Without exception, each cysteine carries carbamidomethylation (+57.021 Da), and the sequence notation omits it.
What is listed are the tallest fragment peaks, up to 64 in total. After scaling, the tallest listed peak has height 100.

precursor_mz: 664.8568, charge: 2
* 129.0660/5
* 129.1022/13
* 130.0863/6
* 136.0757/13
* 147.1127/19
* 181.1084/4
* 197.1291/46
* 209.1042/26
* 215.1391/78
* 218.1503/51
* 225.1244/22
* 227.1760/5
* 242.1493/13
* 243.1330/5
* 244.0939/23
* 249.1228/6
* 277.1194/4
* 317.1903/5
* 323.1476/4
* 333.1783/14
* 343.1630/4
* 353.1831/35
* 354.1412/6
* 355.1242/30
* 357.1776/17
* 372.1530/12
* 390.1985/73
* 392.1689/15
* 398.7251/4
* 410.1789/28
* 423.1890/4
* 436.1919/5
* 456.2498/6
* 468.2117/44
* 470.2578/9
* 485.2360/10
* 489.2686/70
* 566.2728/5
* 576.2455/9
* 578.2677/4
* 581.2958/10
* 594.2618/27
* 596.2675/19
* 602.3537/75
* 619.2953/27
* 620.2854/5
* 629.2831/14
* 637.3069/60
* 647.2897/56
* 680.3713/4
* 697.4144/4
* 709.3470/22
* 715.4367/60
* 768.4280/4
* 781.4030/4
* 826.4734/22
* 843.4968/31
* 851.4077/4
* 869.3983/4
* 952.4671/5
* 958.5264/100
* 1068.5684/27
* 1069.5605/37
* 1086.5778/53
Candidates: {"EIQDQLLVGDAK": 0.99}
Theoretical neutral mass: 1327.6983 Da
Precursor error: +0.5 ppm
Backbone bonds with an ion: 10 of 11
From protein: Nucleolar protein 58 (LOC113501219, A0A7E5WD37)
Location: 83-94
Assigned peaks: y1-H2O 129.1022; y1-NH3 130.0863; y1 147.1127; a2 215.1391; y2 218.1503; b2-H2O 225.1244; internal LL 227.1760; internal IQ 242.1493; b2 243.1330; internal QD 244.0939; y3 333.1783; internal VGDA 343.1630; b3-H2O 353.1831; internal IQD 357.1776; internal QDQ 372.1530; y4 390.1985; b4-H2O 468.2117; internal IQDQ 485.2360; y5 489.2686; b5-H2O 596.2675; y6 602.3537; b6-H2O 709.3470; y7 715.4367; y8-NH3 826.4734; y8 843.4968; y9 958.5264; y10-H2O 1068.5684; y10-NH3 1069.5605; y10 1086.5778

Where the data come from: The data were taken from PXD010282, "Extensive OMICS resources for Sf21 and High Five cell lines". The study covers Spodoptera frugiperda and Trichoplusia ni. Sample conditions: strain: High Five; material: cells; extract: tryptic peptides, high pH reversed-phase prefractionated; method: MaxQuant Andromeda peak list, HCD FTMS. The digesting enzyme was trypsin. Peaks come from MaxQuant's processed lists, in which most multiply charged fragments are given as 1+.